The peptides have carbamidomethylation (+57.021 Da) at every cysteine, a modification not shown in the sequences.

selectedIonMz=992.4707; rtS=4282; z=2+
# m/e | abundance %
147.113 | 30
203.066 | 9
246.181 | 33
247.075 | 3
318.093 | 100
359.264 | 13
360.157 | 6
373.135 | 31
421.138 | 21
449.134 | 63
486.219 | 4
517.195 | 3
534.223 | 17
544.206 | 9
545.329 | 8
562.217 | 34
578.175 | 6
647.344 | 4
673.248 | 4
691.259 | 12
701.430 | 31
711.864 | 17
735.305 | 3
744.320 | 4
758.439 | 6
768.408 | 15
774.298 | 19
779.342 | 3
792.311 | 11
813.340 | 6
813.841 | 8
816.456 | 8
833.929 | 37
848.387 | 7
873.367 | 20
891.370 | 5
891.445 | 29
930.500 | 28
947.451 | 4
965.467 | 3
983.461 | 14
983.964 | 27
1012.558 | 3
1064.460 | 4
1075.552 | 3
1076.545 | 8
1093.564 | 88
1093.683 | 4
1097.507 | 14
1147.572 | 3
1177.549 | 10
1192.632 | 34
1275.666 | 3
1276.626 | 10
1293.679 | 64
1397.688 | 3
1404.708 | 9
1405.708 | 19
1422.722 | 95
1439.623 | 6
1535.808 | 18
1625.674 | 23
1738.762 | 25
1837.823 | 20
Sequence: SDDMIETVYNDRGEIVK [99%]
Modified residues: none
Molecular formula: C83H134N22O32S
Error: +0.7 ppm
Backbone bonds with an ion: 14 of 16
Organism: Homo sapiens
Assignments: 318.093 -> b3 | 1422.722 -> y12 | 1093.564 -> y9 | 1293.679 -> y11 | 449.134 -> b4 | 833.929 -> y14 2+ | 562.217 -> b5 | 1192.632 -> y10 | 246.181 -> y2 | 701.430 -> y6 | 147.113 -> y1 | 891.445 -> y15 2+ | 930.500 -> y8 | 983.964 -> p-NH3 2+ | 1738.762 -> b15 | 1625.674 -> b14 | 421.138 -> a4 | 873.367 -> b8-H2O | 1837.823 -> b16 | 1405.708 -> y12-NH3 | 774.298 -> b7-H2O | 1535.808 -> y13 | 711.864 -> y12 2+ | 534.223 -> a5 | 768.408 -> y13 2+ | 983.461 -> p-H2O 2+ | 359.264 -> y3 | 691.259 -> b6 | 792.311 -> b7 | 1404.708 -> y12-H2O | 544.206 -> b5-H2O | 203.066 -> b2 | 816.456 -> y7 | 813.841 -> b14 2+ 13C | 545.329 -> y5 | 1076.545 -> y9-NH3 | 813.340 -> b14 2+ | 360.157 -> int. DMI | 891.370 -> b8 | 673.248 -> b6-H2O | 647.344 -> y11 2+ | 247.075 -> int. DM | 1075.552 -> y9-H2O | 1275.666 -> y11-H2O

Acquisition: Sample origin: Homo sapiens. Sample details: strain: A549; material: cells; treatment: TNF-alpha; extract: FLAG-TNF receptor complex pull-down, in-gel digestion; method: SILAC labelling; fraction: 2. The proteins underwent trypsin digestion. MS2 fragmentation method: HCD.